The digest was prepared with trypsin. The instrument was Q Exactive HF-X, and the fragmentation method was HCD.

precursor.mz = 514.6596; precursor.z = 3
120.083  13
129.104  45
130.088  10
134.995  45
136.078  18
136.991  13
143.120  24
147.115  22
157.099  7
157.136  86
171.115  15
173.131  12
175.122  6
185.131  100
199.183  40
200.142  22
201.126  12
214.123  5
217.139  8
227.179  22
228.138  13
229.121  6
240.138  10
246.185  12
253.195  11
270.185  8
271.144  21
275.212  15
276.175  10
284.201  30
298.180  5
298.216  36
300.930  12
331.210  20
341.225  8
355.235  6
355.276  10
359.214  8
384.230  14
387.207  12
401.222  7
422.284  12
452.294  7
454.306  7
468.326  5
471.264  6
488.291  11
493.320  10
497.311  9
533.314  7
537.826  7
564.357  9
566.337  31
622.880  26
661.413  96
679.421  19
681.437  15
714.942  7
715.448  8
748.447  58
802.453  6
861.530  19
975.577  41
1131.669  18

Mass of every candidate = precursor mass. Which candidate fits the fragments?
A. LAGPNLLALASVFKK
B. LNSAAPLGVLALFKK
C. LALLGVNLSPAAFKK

(C)

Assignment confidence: very high
Explained peaks: 147.115 (y1), 275.212 (y2), 422.284 (y3), 493.320 (y4), 564.357 (y5), 661.413 (y6), 331.210 (y6^2), 748.447 (y7), 861.530 (y8), 975.577 (y9), 488.291 (y9^2), 537.826 (y10^2), 1131.669 (y11), 566.337 (y11^2), 622.880 (y12^2), 679.421 (y13^2), 714.942 (y14^2), 185.131 (b2), 298.216 (b3), 468.326 (b5), 681.437 (b7), 129.104 (y1-H2O), 130.088 (y1-NH3), 157.136 (a2), 143.120 (LG-CO internal), 157.099 (GV internal), 171.115 (LG internal), 173.131 (LS-CO internal), 199.183 (LL-CO internal), 200.142 (NL-CO internal), 201.126 (LS internal), 214.123 (VN internal), 227.179 (LL internal), 228.138 (NL internal), 240.138 (PAA internal), 270.185 (LGV internal), 271.144 (GVN internal), 276.175 (FK internal), 284.201 (LLG internal), 298.180 (LSP internal), 384.230 (LGVN internal), 387.207 (PAAF internal), 120.083 (imm F), 715.448 (y14^2+i)